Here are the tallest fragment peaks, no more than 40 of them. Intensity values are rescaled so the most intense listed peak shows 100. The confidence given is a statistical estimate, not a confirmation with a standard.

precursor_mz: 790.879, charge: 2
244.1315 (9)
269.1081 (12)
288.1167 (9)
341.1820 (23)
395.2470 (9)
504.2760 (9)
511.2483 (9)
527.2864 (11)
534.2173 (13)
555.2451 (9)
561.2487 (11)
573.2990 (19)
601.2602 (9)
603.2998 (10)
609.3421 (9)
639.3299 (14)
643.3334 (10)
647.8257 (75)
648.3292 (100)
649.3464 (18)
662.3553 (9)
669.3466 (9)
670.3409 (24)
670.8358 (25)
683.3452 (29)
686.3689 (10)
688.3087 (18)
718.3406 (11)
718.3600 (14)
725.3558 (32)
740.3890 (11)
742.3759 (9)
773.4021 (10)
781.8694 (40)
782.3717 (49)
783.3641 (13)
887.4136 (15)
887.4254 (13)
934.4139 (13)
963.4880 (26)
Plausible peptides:
1. MHTDFLNFDAIEK (90%)
Modifications: none
Monoisotopic mass: 1579.7341 Da
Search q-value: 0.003
Stretches of unproven order: T3-D9, A10-K13
Peak assignments:
244.1315 (9) unknown
269.1081 (12) b2
288.1167 (9) unknown
341.1820 (23) unknown
395.2470 (9) unknown
504.2760 (9) unknown
511.2483 (9) unknown
527.2864 (11) unknown
534.2173 (13) unknown
555.2451 (9) unknown
561.2487 (11) b9^2+
573.2990 (19) unknown
601.2602 (9) unknown
603.2998 (10) unknown
609.3421 (9) unknown
639.3299 (14) unknown
643.3334 (10) unknown
647.8257 (75) y11-H2O^2+
648.3292 (100) y11-H2O^2+ 13C
649.3464 (18) unknown
662.3553 (9) unknown
669.3466 (9) unknown
670.3409 (24) unknown
670.8358 (25) unknown
683.3452 (29) unknown
686.3689 (10) unknown
688.3087 (18) unknown
718.3406 (11) unknown
718.3600 (14) unknown
725.3558 (32) y12^2+
740.3890 (11) unknown
742.3759 (9) unknown
773.4021 (10) unknown
781.8694 (40) p-H2O^2+
782.3717 (49) p-NH3^2+
783.3641 (13) unknown
887.4136 (15) unknown
887.4254 (13) unknown
934.4139 (13) unknown
963.4880 (26) unknown

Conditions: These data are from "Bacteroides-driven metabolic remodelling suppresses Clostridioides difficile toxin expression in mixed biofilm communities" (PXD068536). Biological source: Phocaeicola dorei CL02T00C15. Experimental condition: strain: CL02T00C15; medium: SAB+ broth. Cleaved with trypsin. What were the spectra measured on? timsTOF Pro.